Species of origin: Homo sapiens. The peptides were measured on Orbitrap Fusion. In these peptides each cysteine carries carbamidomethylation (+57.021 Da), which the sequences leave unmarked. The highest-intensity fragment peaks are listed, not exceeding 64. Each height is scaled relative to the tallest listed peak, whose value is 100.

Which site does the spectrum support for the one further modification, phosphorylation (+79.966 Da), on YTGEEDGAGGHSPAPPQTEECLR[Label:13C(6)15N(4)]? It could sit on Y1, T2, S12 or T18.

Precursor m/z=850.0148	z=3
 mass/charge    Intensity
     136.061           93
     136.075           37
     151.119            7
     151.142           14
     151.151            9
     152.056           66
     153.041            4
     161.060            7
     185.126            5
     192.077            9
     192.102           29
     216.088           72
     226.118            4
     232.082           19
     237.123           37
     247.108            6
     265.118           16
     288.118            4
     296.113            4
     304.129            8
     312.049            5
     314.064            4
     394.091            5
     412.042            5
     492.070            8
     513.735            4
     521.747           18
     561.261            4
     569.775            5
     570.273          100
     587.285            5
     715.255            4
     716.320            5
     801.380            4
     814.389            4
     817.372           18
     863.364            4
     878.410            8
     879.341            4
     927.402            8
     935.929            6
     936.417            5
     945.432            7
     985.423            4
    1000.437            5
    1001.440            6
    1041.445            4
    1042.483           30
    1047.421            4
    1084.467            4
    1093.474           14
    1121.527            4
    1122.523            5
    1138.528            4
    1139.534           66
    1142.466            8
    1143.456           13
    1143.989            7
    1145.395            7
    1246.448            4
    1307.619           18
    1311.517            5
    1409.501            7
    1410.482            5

The site is S12, and the peptide is written YTGEEDGAGGHS[Phospho]PAPPQTEECLR[Label:13C(6)15N(4)]. A modification at S12 accounts for y8 at 1042.483, y9 at 1139.534 and y11 at 1307.619, whereas one at T18 does not. Ion(s) b2 at 265.118, y15 2+ at 863.364 and y21 2+ at 1142.466: match for S12, no match for T2. For b2 at 265.118, y15 2+ at 863.364 and y21 2+ at 1142.466, S12 gives a match and placement on Y1 gives none.

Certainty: confident, 99%
Annotation:
  185.13 y1
  587.29 y4
  716.32 y5
  817.37 y6
  945.43 y7
  1042.48 y8
  521.75 y8 2+
  1139.53 y9
  570.27 y9 2+
  1307.62 y11
  863.36 y15 2+
  927.40 y17 2+
  1142.47 y21 2+
  265.12 b2
  1409.50 b14
  1121.53 y9-H2O
  1122.52 y9-NH3
  561.26 y9-H2O 2+
  814.39 y15-H3PO4 2+
  878.41 y17-H3PO4 2+
  935.93 y18-H3PO4 2+
  1000.44 y19-H3PO4 2+
  1093.47 y21-H3PO4 2+
  1143.99 y22-H3PO4 2+
  247.11 b2-H2O
  304.13 b3-H2O
  1311.52 b14-H3PO4
  237.12 a2
  226.12 PQ internal
  288.12 TGE internal
  136.08 imm(Y)
  936.42 y18-H3PO4 2+ 13C
  1410.48 b14 13C